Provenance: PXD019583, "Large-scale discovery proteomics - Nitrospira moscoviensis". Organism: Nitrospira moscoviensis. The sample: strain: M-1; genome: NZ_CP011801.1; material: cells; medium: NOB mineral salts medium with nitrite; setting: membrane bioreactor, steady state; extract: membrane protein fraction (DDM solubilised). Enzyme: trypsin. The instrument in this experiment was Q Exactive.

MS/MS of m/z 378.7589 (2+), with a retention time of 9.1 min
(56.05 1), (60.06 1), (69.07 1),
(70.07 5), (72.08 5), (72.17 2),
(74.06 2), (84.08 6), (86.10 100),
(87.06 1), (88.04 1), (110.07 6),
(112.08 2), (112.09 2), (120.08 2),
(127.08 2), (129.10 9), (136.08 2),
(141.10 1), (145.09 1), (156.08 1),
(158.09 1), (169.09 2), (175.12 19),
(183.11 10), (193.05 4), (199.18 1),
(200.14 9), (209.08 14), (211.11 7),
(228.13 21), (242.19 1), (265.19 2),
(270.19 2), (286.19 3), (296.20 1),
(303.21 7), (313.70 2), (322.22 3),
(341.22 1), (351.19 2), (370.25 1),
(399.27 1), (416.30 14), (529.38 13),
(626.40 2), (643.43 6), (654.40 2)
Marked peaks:
86.10,imm(L/I)
228.13,int. VGA
416.30,y3+
129.10,y1-H2O+
303.21,y2+
84.08,imm(K-NH3)
643.43,y6+
72.08,imm(V)
322.22,y6++
286.19,y2-NH3+
626.40,y6-NH3+
112.09,imm(R-NH3)
313.70,y6-NH3++
399.27,y3-NH3+
370.25,p-NH3++
341.22,b4+
242.19,a3+
Candidate: IVGALRK
Match confidence: 95%
Competing matches: none found
Molecular formula: C34H65N11O8; Theoretical neutral mass: 755.5018 Da; Backbone bonds with an ion: 3 of 6; Protein match: S23 ribosomal protein (NITMOv2_2553, A0A0K2GDE1); Location: 107-113; Neutral mass: 755.503 Da; Residues the ladder does not order: V2-A4, R6-K7